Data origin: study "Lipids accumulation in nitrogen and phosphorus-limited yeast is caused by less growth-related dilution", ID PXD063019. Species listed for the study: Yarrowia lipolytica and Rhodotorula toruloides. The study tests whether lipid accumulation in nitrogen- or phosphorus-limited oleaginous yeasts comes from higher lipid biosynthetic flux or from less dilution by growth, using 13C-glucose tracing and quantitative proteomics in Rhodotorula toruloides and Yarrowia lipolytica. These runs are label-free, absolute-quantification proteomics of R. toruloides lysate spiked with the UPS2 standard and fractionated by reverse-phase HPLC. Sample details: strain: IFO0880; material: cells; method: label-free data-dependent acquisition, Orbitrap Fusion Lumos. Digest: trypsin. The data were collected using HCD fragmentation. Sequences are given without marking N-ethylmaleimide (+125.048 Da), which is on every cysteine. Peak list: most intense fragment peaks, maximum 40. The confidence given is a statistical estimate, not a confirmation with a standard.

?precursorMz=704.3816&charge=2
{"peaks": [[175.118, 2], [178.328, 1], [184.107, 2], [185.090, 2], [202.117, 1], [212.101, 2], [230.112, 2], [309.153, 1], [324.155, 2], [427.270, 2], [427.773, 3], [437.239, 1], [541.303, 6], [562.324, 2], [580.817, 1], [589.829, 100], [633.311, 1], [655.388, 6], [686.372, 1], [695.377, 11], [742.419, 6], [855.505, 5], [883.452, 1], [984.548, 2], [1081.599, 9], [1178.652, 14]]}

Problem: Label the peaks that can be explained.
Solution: 175.12 y1 +R | 655.39 y6 | 742.42 y7 +S | 855.51 y8 +L | 984.55 y9 +E | 1081.60 y10 +P | 541.30 y10(2+) | 1178.65 y11 +P | 589.83 y11(2+) | 230.11 b2 +QT | 212.10 b2-H2O | 309.15 b3-H2O | 202.12 a2 | 695.38 parent-H2O(2+) | 185.09 internal SP | 324.16 internal PPE | 437.24 internal PPEL

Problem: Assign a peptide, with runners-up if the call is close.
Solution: QTPPELSPQALAR
Confidence: secure

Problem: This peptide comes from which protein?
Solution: DNA-directed RNA polymerases I and III subunit RPAC1 (FGENESH: predicted gene_13.171, A0A0K3CPU6, Rhodotorula toruloides), residues 472 to 484 (shared; other genes: 2).

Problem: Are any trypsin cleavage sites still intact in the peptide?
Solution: No, none.